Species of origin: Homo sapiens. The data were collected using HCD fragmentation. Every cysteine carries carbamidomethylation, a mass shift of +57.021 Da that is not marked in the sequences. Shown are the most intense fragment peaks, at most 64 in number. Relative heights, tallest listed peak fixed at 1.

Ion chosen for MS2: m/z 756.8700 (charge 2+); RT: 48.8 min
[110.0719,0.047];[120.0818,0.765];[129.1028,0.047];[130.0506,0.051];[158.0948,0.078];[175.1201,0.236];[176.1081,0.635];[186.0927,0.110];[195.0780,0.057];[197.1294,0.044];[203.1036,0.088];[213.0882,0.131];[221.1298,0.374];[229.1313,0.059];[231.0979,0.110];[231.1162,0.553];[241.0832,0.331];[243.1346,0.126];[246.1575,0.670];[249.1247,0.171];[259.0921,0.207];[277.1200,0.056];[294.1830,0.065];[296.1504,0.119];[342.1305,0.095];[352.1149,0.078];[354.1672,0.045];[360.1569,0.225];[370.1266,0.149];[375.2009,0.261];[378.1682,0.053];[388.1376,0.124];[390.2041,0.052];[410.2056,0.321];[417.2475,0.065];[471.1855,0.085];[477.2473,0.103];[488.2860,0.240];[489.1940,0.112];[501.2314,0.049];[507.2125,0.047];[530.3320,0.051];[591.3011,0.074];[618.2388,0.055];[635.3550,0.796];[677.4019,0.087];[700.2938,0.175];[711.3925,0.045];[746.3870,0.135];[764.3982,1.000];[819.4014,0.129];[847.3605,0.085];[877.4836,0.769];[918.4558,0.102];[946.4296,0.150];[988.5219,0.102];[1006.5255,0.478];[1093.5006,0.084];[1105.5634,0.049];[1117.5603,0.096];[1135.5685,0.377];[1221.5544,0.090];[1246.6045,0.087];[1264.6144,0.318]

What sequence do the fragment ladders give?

A precursor at m/z 756.8700 with charge 2+ means a neutral mass of 1511.725 Da.

The y ladder begins at 19.018 (water plus a proton) and is read from the C-terminus:
y1 175.1201: +156.1023 = R
y2 246.1575: +71.0374 = A
y3 375.2009: +129.0434 = E
y4 488.2860: +113.0851 = L/I
y5 635.3550: +147.0690 = F
y6 764.3982: +129.0432 = E
y7 877.4836: +113.0854 = L/I
y8 1006.5255: +129.0419 = E
y9 1135.5685: +129.0430 = E
y10 1264.6144: +129.0459 = E
Taking the last y ion from MH+ leaves 248.12 = a gap, perhaps F + T

Starting from a proton (1.007), the b series reads from the N-terminus:
b2 249.1247: +248.1174 = a gap, perhaps F + T
b3 378.1682: +129.0435 = E
b4 507.2125: +129.0443 = E

These singly charged ions give only part of the sequence: [248.1174]EEELEFLEAR. Each L may be isoleucine.

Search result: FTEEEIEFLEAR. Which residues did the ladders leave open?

248.1174: FT, 248.116 by calculation
The peptide's calculated mass is 1511.714 Da.

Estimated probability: 0.99
Annotated peaks:
- 764.3982: y6
- 635.3550: y5
- 877.4836: y7
- 120.0818: Imm-F
- 246.1575: y2
- 231.1162: b2-H2O
- 1006.5255: y8
- 1135.5685: y9
- 221.1298: a2
- 241.0832: internal EE-H2O
- 1264.6144: y10
- 375.2009: y3
- 488.2860: y4
- 175.1201: y1
- 360.1569: b3-H2O
- 259.0921: internal EE
- 249.1247: b2
- 370.1266: internal EEE-H2O
- 746.3870: y6-H2O
- 213.0882: internal TE-H2O
- 243.1346: internal EI
- 388.1376: internal EEE
- 231.0979: internal TE
- 988.5219: y8-H2O
- 1117.5603: y9-H2O
- 203.1036: internal TE-CO
- 1246.6045: y10-H2O
- 158.0948: y1-NH3
- 229.1313: y2-NH3
- 277.1200: internal EF
- 618.2388: b5-H2O
- 378.1682: b3
- 390.2041: internal IEF
- 507.2125: b4